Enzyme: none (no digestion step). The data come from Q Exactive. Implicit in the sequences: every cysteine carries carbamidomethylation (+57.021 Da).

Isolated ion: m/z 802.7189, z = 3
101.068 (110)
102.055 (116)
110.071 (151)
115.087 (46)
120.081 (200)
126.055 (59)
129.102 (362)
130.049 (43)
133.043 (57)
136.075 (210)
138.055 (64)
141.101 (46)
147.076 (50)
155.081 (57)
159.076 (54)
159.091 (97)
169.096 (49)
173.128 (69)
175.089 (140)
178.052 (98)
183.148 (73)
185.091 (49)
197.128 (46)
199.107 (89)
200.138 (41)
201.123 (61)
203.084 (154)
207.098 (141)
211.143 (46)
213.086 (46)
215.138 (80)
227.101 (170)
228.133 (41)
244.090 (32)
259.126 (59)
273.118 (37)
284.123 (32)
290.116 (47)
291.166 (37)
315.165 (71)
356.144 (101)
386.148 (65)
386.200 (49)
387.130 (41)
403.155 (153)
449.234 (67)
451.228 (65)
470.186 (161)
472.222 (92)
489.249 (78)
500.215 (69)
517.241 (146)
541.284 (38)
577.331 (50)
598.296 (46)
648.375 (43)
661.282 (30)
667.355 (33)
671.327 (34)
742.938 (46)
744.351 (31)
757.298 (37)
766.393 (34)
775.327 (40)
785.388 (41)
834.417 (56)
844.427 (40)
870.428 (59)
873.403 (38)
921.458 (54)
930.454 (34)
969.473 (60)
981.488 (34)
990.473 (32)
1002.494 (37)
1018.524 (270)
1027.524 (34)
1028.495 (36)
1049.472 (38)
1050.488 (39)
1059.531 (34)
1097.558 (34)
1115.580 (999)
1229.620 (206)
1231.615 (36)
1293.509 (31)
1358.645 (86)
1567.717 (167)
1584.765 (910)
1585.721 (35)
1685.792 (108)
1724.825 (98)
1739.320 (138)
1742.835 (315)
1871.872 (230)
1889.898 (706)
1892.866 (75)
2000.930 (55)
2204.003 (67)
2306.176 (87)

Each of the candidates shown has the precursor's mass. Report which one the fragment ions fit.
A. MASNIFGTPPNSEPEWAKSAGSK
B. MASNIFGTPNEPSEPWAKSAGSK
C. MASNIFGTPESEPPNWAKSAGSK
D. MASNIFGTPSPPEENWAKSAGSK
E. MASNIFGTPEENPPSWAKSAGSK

Answer: E
Ion matches (b and y): 12 for A, 12 for B, 13 for C, 12 for D and 16 for E.

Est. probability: 0.99
Marked peaks: 1115.58 y(11), 1584.77 y(15), 1889.90 y(18), 129.10 y(1)-H2O, 1742.84 y(17), 1018.52 y(10), 1871.87 y(18)-H2O, 1229.62 y(12), 120.08 imm. F, 227.10 int. PE, 1567.72 y(15)-NH3, 470.19 int. PEEN, 203.08 b(2), 517.24 b(5), 175.09 a(2), 102.06 imm. E, 1685.79 y(16), 356.14 int. PEE, 1724.83 y(17)-H2O, 159.09 imm. W, 199.11 int. TP, 1358.65 y(13), 489.25 a(5), 315.17 int. SNI, 500.22 b(5)-NH3, 449.23 y(5), 386.15 b(4)-H2O, 159.08 int. AS, 577.33 y(6), 185.09 int. PS, 386.20 int. ASNI, 290.12 b(3), 648.38 y(7), 200.14 int. AK, 387.13 b(4)-NH3, 228.13 int. NI, 1050.49 y(20)-NH3^2, 1049.47 b(20)-H2O^2, 291.17 y(3), 273.12 int. ASN, 1097.56 y(11)-H2O, 671.33 y(13)-NH3^2, 667.36 int. PPSWAK, 244.09 int. EN, 744.35 y(14)^2